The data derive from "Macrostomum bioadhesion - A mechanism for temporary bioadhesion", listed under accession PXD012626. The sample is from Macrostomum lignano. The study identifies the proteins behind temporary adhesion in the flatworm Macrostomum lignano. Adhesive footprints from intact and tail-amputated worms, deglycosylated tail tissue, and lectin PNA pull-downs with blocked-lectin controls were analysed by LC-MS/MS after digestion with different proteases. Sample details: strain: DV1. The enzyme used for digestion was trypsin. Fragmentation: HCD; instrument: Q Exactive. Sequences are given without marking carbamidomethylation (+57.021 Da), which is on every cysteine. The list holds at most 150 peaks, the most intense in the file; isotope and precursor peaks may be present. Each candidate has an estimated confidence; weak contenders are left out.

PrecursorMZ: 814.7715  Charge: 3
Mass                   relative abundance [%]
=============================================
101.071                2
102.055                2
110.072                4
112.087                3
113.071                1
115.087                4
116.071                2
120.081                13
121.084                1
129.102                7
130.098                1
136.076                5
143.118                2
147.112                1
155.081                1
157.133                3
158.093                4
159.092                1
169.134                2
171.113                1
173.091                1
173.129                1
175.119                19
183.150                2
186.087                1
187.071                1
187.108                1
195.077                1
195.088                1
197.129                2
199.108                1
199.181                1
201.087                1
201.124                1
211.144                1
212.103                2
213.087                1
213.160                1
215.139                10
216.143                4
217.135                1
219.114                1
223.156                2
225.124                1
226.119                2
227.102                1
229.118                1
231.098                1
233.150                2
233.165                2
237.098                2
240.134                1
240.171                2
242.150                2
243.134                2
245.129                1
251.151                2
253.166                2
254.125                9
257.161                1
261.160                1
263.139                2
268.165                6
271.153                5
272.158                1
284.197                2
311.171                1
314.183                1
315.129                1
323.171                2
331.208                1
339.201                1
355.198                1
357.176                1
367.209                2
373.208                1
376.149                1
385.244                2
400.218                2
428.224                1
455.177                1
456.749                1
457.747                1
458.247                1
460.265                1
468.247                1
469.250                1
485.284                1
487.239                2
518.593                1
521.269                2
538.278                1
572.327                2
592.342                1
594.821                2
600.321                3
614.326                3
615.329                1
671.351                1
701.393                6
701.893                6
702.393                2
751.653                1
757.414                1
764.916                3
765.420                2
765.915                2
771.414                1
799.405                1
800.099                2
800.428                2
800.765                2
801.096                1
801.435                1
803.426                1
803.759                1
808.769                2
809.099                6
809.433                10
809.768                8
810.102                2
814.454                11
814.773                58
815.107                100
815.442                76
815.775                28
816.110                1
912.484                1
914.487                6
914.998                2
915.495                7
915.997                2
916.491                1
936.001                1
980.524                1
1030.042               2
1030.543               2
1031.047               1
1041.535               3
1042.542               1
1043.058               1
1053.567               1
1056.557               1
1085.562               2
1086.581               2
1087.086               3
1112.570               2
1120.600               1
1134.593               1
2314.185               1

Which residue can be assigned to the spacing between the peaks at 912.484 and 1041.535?
Here the gap is 129.051, a match for glutamate (E) with its residue mass of 129.043.

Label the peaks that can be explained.
101.071 Q immonium, 102.055 E immonium, 112.087 R-17 immonium, 120.081 F immonium, 121.084 F immonium isotope, 158.093 y1-17, 173.091 EA-28 internal, 175.119 y1, 186.087 GQ internal, 187.071 EG internal, 197.129 LT-18 internal, 201.087 EA internal, 213.087 TE-18 internal, 213.160 IV internal, 215.139 LT internal, 216.143 LT internal isotope, 219.114 AF internal, 225.124 LE-18 internal, 231.098 TE internal, 233.165 FL-28 internal, 242.150 QL internal, 243.134 LE internal, 254.125 b2-17, 257.161 y2-17, 261.160 FL internal, 271.153 b2, 272.158 b2 isotope, 314.183 y3-17, 315.129 EGQ internal, 331.208 y3, 367.209 b3-17, 428.224 y4-17, 456.749 b8^2+, 457.747 y8^2+, 458.247 y8^2+ isotope, 485.284 b4, 521.269 b9^2+, 592.342 y10^2+, 614.326 b5, 615.329 b5 isotope, 671.351 b6, 701.393 y12^2+, 701.893 y12^2+ isotope, 702.393 y12^2+ 2nd isotope, 764.916 b13^2+, 765.420 b13^2+ isotope, 765.915 b13^2+ 2nd isotope, 771.414 a7, 799.405 b7, 808.769 prec-18^3+, 809.099 prec-17^3+, 809.433 prec-17^3+ isotope, 809.768 prec-17^3+ 2nd isotope, 810.102 prec-17^3+ 3rd isotope, 814.773 prec^3+, 815.107 prec^3+ isotope, 815.442 prec^3+ 2nd isotope, 815.775 prec^3+ 3rd isotope, 912.484 b8, 914.487 y8, 915.495 y8 isotope, 916.491 y8 2nd isotope, 1030.042 y18^2+, 1030.543 y18^2+ isotope, 1031.047 y18^2+ 2nd isotope, 1041.535 b9, 1042.542 b9 isotope, 1053.567 y9-17, 1056.557 b18^2+, 1086.581 y19^2+, 1087.086 y19^2+ isotope, 1112.570 b10, 1134.593 b20^2+

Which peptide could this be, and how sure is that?
NRLTEGQLEAFLRPCIVNGVR (prob. 0.99)

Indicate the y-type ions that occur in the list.
y1, y3, y8, y10, y12, y18 and y19.

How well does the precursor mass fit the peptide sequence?
The mass error is -1.4 ppm, as the calculated m/z is 814.7727.